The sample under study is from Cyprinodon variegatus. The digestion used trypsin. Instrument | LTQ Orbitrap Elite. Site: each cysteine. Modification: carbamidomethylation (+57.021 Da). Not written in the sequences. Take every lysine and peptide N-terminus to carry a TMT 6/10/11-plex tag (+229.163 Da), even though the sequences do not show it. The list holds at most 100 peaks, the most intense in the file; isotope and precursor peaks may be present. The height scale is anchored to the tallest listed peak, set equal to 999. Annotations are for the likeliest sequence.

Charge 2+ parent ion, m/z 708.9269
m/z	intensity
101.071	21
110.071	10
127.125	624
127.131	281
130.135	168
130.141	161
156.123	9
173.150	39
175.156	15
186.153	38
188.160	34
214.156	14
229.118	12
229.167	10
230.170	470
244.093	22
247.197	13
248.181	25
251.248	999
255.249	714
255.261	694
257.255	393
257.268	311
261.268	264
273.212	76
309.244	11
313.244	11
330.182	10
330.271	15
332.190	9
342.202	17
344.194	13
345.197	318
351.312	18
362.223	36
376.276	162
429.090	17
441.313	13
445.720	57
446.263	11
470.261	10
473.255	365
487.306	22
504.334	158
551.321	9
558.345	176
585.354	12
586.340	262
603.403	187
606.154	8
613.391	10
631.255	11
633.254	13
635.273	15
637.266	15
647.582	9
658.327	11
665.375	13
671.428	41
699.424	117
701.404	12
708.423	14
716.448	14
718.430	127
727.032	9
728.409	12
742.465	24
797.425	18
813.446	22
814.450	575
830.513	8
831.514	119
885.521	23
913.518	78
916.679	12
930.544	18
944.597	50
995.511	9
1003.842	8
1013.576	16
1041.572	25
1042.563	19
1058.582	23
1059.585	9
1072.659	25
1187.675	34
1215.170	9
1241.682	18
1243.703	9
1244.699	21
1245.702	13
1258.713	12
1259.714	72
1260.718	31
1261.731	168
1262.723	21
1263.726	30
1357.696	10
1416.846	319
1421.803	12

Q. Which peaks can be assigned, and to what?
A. {"376.276": "y1 +K", "504.334": "y2 +Q", "603.403": "y3 +V", "718.430": "y4 +D", "831.514": "y5 +L", "944.597": "y6 +L", "1072.659": "y7 +Q", "345.197": "b1 +D", "473.255": "b2 +Q", "586.340": "b3 +L", "699.424": "b4 +L", "814.450": "b5 +D", "913.518": "b6 +V", "1041.572": "b7 +Q", "487.306": "y2-NH3", "701.404": "y4-NH3", "797.425": "b5-NH3", "558.345": "a3", "671.428": "a4", "885.521": "a6", "1013.576": "a7", "1416.846": "precursor", "342.202": "int(LLD)", "470.261": "int(QLLD)", "101.071": "imm Q", "230.170": "intact tag", "127.125": "reporter", "127.131": "reporter", "130.135": "reporter", "130.141": "reporter"}

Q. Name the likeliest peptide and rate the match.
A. DQLLDVQK
Assignment confidence: 99%

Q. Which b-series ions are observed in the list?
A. b1, b2, b3, b4, b5, b6 and b7.

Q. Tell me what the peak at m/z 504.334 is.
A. The peak at m/z 504.334 belongs to y2, i.e. the last 2 residues (QK), charge 1+.